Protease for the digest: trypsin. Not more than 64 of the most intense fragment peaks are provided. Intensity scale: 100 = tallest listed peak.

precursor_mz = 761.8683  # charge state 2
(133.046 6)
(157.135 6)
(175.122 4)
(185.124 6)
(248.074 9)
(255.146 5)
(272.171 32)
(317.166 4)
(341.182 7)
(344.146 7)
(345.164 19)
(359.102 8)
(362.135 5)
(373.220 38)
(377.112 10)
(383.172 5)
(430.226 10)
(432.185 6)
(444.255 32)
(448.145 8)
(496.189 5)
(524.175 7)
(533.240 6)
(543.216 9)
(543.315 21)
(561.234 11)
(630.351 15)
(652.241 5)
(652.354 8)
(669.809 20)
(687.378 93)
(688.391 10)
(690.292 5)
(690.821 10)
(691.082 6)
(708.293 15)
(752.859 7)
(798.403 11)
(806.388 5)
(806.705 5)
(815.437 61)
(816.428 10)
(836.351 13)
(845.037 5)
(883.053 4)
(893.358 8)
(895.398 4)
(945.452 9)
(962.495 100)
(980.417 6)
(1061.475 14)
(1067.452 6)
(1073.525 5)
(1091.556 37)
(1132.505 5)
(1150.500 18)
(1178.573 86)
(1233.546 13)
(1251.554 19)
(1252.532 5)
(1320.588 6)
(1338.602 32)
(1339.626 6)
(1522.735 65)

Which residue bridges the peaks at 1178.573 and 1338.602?
The separation is 160.029, consistent with cysteine (C) with carbamidomethylation at residue mass 160.031.

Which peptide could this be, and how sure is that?
ALC(+57.02)SEFQGSVATPR
Estimated confidence: high
Runners-up: nothing close

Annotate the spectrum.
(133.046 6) unassigned
(157.135 6) a2
(175.122 4) y1
(185.124 6) unassigned
(248.074 9) unassigned
(255.146 5) y2-NH3
(272.171 32) y2
(317.166 4) a3
(341.182 7) unassigned
(344.146 7) unassigned
(345.164 19) b3
(359.102 8) internal C(+57.02)SE-H2O
(362.135 5) unassigned
(373.220 38) y3
(377.112 10) internal C(+57.02)SE
(383.172 5) unassigned
(430.226 10) unassigned
(432.185 6) b4
(444.255 32) y4
(448.145 8) unassigned
(496.189 5) unassigned
(524.175 7) unassigned
(533.240 6) a5
(543.216 9) b5-H2O
(543.315 21) y5
(561.234 11) b5
(630.351 15) y6
(652.241 5) unassigned
(652.354 8) unassigned
(669.809 20) y12 2+
(687.378 93) y7
(688.391 10) unassigned
(690.292 5) b6-H2O
(690.821 10) unassigned
(691.082 6) unassigned
(708.293 15) b6
(752.859 7) precursor-H2O 2+
(798.403 11) y8-NH3
(806.388 5) unassigned
(806.705 5) unassigned
(815.437 61) y8
(816.428 10) unassigned
(836.351 13) b7
(845.037 5) unassigned
(883.053 4) unassigned
(893.358 8) unassigned
(895.398 4) unassigned
(945.452 9) unassigned
(962.495 100) y9
(980.417 6) b9
(1061.475 14) b10-H2O
(1067.452 6) unassigned
(1073.525 5) y10-H2O
(1091.556 37) y10
(1132.505 5) b11-H2O
(1150.500 18) b11
(1178.573 86) y11
(1233.546 13) b12-H2O
(1251.554 19) b12
(1252.532 5) unassigned
(1320.588 6) y12-H2O
(1338.602 32) y12
(1339.626 6) unassigned
(1522.735 65) precursor

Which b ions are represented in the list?
b3, b4, b5, b6, b7, b9, b11 and b12.